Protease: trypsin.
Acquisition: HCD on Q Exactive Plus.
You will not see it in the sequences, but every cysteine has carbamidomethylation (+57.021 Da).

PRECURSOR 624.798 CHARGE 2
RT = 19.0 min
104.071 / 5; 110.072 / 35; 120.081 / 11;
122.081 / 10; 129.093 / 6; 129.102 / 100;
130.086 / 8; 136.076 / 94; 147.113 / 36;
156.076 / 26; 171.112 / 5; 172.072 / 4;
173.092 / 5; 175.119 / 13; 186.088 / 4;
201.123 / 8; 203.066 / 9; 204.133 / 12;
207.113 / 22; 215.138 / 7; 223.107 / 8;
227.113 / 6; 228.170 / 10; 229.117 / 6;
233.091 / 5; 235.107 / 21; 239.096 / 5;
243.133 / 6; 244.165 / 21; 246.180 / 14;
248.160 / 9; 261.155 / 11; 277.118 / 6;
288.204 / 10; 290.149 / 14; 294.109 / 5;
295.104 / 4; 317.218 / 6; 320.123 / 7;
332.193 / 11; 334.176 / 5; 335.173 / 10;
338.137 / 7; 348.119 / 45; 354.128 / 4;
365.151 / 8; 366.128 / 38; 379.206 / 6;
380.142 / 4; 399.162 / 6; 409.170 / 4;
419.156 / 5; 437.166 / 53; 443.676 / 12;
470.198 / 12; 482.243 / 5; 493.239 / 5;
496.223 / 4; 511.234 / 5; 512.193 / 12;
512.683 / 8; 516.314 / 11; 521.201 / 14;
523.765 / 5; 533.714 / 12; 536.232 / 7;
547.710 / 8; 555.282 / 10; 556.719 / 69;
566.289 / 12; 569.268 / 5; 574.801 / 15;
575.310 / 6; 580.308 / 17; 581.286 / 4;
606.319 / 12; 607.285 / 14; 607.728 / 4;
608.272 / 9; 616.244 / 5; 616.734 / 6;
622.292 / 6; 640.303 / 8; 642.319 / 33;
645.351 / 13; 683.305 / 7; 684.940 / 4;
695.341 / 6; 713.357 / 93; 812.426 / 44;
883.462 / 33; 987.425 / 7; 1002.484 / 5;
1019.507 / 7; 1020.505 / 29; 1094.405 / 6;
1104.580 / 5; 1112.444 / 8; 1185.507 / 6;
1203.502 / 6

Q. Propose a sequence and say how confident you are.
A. DSYAVASSSHPK (near certain, 99%)

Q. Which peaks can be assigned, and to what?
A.
110.072 → H immonium
129.102 → y1-H2O
130.086 → y1-NH3
136.076 → Y immonium
147.113 → y1
171.112 → internal AV
203.066 → b2
207.113 → internal YA-CO
235.107 → internal YA
244.165 → y2
334.176 → internal YAV
338.137 → a3
348.119 → b3-H2O
366.128 → b3
399.162 → internal SSSH
409.170 → a4
419.156 → b4-H2O
437.166 → b4
523.765 → y10++
536.232 → b5
555.282 → y5
642.319 → y6
695.341 → y7-H2O
713.357 → y7
812.426 → y8
883.462 → y9

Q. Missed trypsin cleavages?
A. The peptide contains none.